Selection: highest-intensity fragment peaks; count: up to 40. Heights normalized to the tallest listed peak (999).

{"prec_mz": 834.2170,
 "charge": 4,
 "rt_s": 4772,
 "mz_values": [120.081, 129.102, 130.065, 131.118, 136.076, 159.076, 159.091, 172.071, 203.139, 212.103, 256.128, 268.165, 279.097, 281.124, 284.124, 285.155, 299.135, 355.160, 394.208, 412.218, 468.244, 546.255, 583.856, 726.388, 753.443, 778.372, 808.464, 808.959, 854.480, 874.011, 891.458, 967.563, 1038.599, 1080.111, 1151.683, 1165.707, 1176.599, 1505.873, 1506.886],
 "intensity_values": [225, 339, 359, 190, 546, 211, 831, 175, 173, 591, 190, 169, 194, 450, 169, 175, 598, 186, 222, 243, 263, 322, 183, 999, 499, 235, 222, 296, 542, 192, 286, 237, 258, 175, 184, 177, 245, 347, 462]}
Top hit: IPGEALFYWVPNSIIQPTGVLAIKPAPATNR, 90%
Elemental formula: C157H245N39O41
Monoisotopic mass: 3332.8285 Da
Precursor error: +3.1 ppm
Explained intensity: 76%
Backbone bonds with an ion: 11 of 30
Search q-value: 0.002
Source protein: Uncharacterized protein (Synpcc7942_0575, Q31QR2)
Residues: 157-187
Order not fixed by the main ion series: I1-G3, E4-A5, L6-Y8, W9-V10, P11-I14, I15-Q16, P17-V20, P25-R31
Fragment ions: 120.08 immonium F, 136.08 immonium Y, 159.08 internal TG, 159.09 immonium W, 212.10 internal PN, 256.13 internal PTG, 268.17 b3, 281.12 internal PNS-H2O, 284.12 internal PGE, 299.14 internal PNS, 355.16 internal PGEA, 412.22 internal PNSI, 468.24 b5, 726.39 y7, 753.44 y15²⁺, 808.46 y16-H2O²⁺, 808.96 y16-NH3²⁺, 854.48 y8, 874.01 y17²⁺, 891.46 b8, 967.56 y9, 1038.60 y10, 1151.68 y11, 1176.60 b10, 1505.87 y15, 1506.89 y15 isotope

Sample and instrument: In terms of species, the sample is from Synechococcus elongatus PCC 7942 = FACHB-805. Sample details: strain: PCC 7942; material: isolated thylakoid membranes; genotype: wild type; medium: BG11; treatment: growth light (40 µmol photons m-2 s-1); time: 14 days. Protein digestion was performed with trypsin. Mass spectrometer used: Q Exactive.